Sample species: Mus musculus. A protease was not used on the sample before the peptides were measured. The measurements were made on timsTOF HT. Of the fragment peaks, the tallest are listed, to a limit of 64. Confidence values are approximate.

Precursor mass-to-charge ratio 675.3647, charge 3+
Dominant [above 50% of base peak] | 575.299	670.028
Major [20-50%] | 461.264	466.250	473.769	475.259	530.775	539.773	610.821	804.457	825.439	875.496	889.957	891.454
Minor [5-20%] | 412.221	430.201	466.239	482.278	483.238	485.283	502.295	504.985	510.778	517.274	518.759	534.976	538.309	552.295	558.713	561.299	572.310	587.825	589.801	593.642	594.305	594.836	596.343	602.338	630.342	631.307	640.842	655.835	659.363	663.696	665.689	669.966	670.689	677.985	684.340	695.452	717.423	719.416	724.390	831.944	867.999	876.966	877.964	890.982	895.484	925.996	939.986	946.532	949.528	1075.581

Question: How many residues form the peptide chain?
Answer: Residue count: 18.

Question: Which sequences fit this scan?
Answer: SFKRTSELEAASSVREVK
ID confidence: firm, 99%
Lower-ranked matches: none found

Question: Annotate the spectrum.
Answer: 717.423 (y6), 804.457 (y7), 875.496 (y8), 946.532 (y9), 473.769 (y9++), 1075.581 (y10), 594.836 (y11++), 659.363 (y12++), 895.484 (y16++), 949.528 (b8), 475.259 (b8++), 539.773 (b9++), 575.299 (b10++), 610.821 (b11++), 825.439 (b15++), 889.957 (b16++), 602.338 (b5-H2O), 466.250 (b8-H2O++), 530.775 (b9-H2O++)

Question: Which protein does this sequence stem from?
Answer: Titin (Ttn, A2ASS6), residues 34287 to 34304.

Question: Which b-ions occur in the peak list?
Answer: b8, b9, b10, b11, b15 and b16.

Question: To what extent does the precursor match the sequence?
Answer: +1.2 ppm, based on a calculated m/z of 675.3639.